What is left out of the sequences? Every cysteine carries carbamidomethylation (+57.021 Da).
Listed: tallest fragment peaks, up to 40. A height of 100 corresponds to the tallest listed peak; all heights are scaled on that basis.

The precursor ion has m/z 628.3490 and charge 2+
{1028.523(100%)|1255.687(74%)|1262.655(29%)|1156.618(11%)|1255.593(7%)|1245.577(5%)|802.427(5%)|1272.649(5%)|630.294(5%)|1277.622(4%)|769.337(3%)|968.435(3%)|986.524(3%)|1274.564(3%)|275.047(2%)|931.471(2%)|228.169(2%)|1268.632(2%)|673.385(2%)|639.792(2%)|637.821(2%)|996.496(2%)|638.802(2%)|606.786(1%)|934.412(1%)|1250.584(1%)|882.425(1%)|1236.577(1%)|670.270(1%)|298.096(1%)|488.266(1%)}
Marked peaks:
y6 673.385
y7 802.427
y8 931.471
y9 1028.523
y10 1156.618
b2 228.169
b9 996.496
precursor 1255.687
int PEEENA 670.270
Suggested sequence: VKPEEENAVLK
Confidence: 0.99
Mods: none | Formula: C55H94N14O19 | Theoretical neutral mass: 1254.6820 Da | Mass error: +1.2 ppm | Intensity explained: 70% | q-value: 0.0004 | Source protein: Anaphase-promoting complex subunit 1 (Anapc1, P53995) | Location: 274-284 | Order not shown by the fragments: E6-V9, L10-K11

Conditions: Origin (species): Mus musculus. Digested with trypsin. Analysis was carried out on timsTOF Pro 2. Where isotope peaks gave a fragment's charge, it was converted to its singly charged m/z.